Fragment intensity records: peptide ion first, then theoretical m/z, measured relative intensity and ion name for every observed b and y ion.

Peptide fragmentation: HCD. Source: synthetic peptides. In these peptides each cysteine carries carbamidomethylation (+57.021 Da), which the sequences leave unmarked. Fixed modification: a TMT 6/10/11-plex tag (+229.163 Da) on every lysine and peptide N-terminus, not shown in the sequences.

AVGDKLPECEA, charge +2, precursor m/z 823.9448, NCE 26
-----
  mz=301.207 int=310 [b1+]
  mz=379.128 int=110 [y3+]
  mz=400.276 int=320 [b2+]
  mz=457.297 int=60 [b3+]
  mz=465.295 int=160 [b5++]
  mz=521.837 int=810 [b6++]
  mz=570.363 int=100 [b7++]
  mz=572.324 int=840 [b4+]
  mz=605.224 int=440 [y5+]
  mz=634.884 int=670 [b8++]
  mz=673.845 int=20 [y10++]
  mz=714.900 int=440 [b9++]
  mz=718.308 int=80 [y6+]
  mz=779.421 int=1000 [b10++]
  mz=929.582 int=140 [b5+]
  mz=1042.666 int=420 [b6+]
  mz=1075.566 int=600 [y7+]
  mz=1190.592 int=30 [y8+]
  mz=1247.614 int=260 [y9+]
  mz=1268.761 int=60 [b8+]
  mz=1346.682 int=180 [y10+]
-----

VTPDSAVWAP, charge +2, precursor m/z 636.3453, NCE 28
-----
  mz=116.071 int=240 [y1+]
  mz=187.108 int=270 [y2+]
  mz=329.239 int=20 [b1+]
  mz=373.187 int=20 [y3+]
  mz=430.286 int=40 [b2+]
  mz=543.293 int=250 [y5+]
  mz=642.366 int=60 [b4+]
  mz=729.398 int=70 [b5+]
  mz=800.435 int=410 [b6+]
  mz=899.504 int=1000 [b7+]
  mz=1085.583 int=120 [b8+]
  mz=1156.620 int=80 [b9+]
-----

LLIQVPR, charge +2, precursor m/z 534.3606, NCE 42
-----
  mz=175.119 int=320 [y1+]
  mz=272.172 int=500 [y2+]
  mz=343.254 int=560 [b1+]
  mz=371.240 int=100 [y3+]
  mz=456.338 int=970 [b2+]
  mz=499.299 int=160 [y4+]
  mz=569.422 int=980 [b3+]
  mz=612.383 int=200 [y5+]
  mz=697.481 int=1000 [b4+]
  mz=725.467 int=390 [y6+]
  mz=796.549 int=160 [b5+]
-----

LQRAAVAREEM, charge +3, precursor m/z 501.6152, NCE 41
-----
  mz=150.058 int=640 [y1+]
  mz=279.101 int=20 [y2+]
  mz=314.211 int=680 [b3++]
  mz=343.254 int=1000 [b1+]
  mz=349.729 int=100 [b4++]
  mz=385.248 int=300 [b5++]
  mz=408.144 int=20 [y3+]
  mz=434.782 int=640 [b6++]
  mz=470.301 int=640 [b7++]
  mz=471.313 int=630 [b2+]
  mz=516.766 int=60 [y9++]
  mz=548.351 int=30 [b8++]
  mz=564.245 int=90 [y4+]
  mz=580.796 int=130 [y10++]
  mz=635.282 int=520 [y5+]
  mz=734.350 int=390 [y6+]
  mz=769.488 int=30 [b5+]
  mz=805.387 int=380 [y7+]
  mz=868.557 int=20 [b6+]
  mz=876.424 int=340 [y8+]
  mz=939.594 int=30 [b7+]
-----

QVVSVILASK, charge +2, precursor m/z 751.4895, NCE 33
-----
  mz=358.229 int=1000 [b1+]
  mz=376.276 int=350 [y1+]
  mz=457.297 int=800 [b2+]
  mz=463.308 int=520 [y2+]
  mz=534.345 int=540 [y3+]
  mz=556.366 int=630 [b3+]
  mz=643.398 int=360 [b4+]
  mz=647.429 int=510 [y4+]
  mz=742.466 int=710 [b5+]
  mz=760.513 int=500 [y5+]
  mz=855.550 int=360 [b6+]
  mz=859.581 int=150 [y6+]
  mz=946.613 int=400 [y7+]
  mz=968.634 int=220 [b7+]
  mz=1039.671 int=130 [b8+]
  mz=1045.682 int=320 [y8+]
  mz=1126.703 int=50 [b9+]
  mz=1144.750 int=220 [y9+]
-----

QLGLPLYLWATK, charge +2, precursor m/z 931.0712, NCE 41
-----
  mz=358.229 int=770 [b1+]
  mz=376.276 int=270 [y1+]
  mz=471.313 int=320 [b2+]
  mz=477.323 int=300 [y2+]
  mz=528.334 int=1000 [b3+]
  mz=548.361 int=290 [y3+]
  mz=641.418 int=550 [b4+]
  mz=734.440 int=220 [y4+]
  mz=738.471 int=50 [b5+]
  mz=847.524 int=100 [y5+]
  mz=851.555 int=130 [b6+]
  mz=1010.587 int=50 [y6+]
  mz=1014.619 int=80 [b7+]
  mz=1123.671 int=10 [y7+]
  mz=1127.703 int=40 [b8+]
  mz=1220.724 int=80 [y8+]
-----